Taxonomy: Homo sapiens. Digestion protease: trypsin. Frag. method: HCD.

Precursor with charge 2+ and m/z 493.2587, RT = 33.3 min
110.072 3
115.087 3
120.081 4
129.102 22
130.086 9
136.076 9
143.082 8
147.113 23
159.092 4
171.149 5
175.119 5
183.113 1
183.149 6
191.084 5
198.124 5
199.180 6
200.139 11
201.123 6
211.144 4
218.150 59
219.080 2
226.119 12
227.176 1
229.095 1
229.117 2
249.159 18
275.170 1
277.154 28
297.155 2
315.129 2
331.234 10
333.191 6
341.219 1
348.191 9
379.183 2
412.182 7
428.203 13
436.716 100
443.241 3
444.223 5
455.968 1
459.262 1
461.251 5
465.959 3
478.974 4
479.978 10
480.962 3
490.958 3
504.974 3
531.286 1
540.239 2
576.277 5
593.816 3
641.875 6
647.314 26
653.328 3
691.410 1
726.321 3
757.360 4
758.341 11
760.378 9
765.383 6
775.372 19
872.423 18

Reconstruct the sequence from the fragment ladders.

With m/z 493.2587 and charge 2+, the precursor has a neutral mass of 984.503 Da.

y series from the C-terminal end, starting value H2O + H+ (19.018):
y1 147.113: +128.095 = K
y2 333.191: +186.078 = W
y3 461.251: +128.060 = Q
y4 576.277: +115.026 = D
y5 647.314: +71.037 = A
y6 775.372: +128.058 = Q
y7 872.423: +97.051 = P
Going from the last y ion to the whole peptide (MH+): 113.09 = L/I

b series (read from the N-terminus; start 1.007, a proton):
b2 211.144: +210.137 = a gap consistent with L/I + P
b 653.328: +442.184 = an unresolved gap
Gap between the last b ion and the whole peptide (MH+, less water): 314.17 = a gap consistent with K + W

Matched to IPQADQWK, 984.503 Da calc. The ladders do not distinguish L from I.

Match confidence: 0.99
Assigned peaks: 436.716 y7++, 647.314 y5+, 147.113 y1+, 129.102 y1-H2O+, 775.372 y6+, 872.423 y7+, 428.203 y7-NH3++, 226.119 internal-PQ, 758.341 y6-NH3+, 130.086 y1-NH3+, 412.182 internal-PQAD, 183.149 a2+, 333.191 y2+, 461.251 y3+, 576.277 y4+, 444.223 y3-NH3+, 198.124 internal-PQ-CO, 211.144 b2+, 757.360 y6-H2O+, 159.092 imm. W, 443.241 y3-H2O+, 726.321 internal-PQADQW, 653.328 b6+, 297.155 internal-PQA, 540.239 internal-PQADQ, 379.183 y6-H2O++, 315.129 internal-QAD